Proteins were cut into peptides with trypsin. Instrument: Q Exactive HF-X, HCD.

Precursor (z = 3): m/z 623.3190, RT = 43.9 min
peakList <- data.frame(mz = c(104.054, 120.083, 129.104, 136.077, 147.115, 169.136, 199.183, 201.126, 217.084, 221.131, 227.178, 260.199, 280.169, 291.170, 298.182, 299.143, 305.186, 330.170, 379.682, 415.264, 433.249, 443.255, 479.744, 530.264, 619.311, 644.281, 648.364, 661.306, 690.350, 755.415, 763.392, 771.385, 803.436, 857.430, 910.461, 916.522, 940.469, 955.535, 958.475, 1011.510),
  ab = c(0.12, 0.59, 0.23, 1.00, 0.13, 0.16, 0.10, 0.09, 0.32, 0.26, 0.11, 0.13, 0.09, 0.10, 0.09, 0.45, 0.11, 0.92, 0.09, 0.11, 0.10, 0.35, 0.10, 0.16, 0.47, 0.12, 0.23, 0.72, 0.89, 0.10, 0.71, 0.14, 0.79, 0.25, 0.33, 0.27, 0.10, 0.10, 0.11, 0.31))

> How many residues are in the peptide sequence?
It has 17 residues.

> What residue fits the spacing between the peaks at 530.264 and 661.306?
gap=131.042; residue=methionine (M); residue mass=131.040

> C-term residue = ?
Lysine, written K.

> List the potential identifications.
KASENMPVTFN[Deamidated]GTTELK
Probability correct: 99%
Also possible: none

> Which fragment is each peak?
147.115 is y1 +K, 260.199 is y2 +L, 648.364 is y6, 763.392 is y7 +N[Deamidated], 910.461 is y8 +F, 1011.510 is y9 +T, 530.264 is b5, 661.306 is b6 +M, 379.682 is b7²⁺ +P, 857.430 is b8 +V, 958.475 is b9 +T, 479.744 is b9²⁺, 129.104 is y1-H2O, 644.281 is b6-NH3, 940.469 is b9-H2O, 280.169 is int(PVT-H2O), 298.182 is int(PVT), 104.054 is imm. M, 120.083 is imm. F

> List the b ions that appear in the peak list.
b5, b6, b7, b8 and b9.

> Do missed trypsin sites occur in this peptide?
No cut occurred after K1, so the count is 1.

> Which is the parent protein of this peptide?
PTS sugar transporter subunit IIC (KII88_01695, A0AB35FXM5, Leuconostoc gelidum), residues 26 to 42 (not unique: other genes encoding it, 1).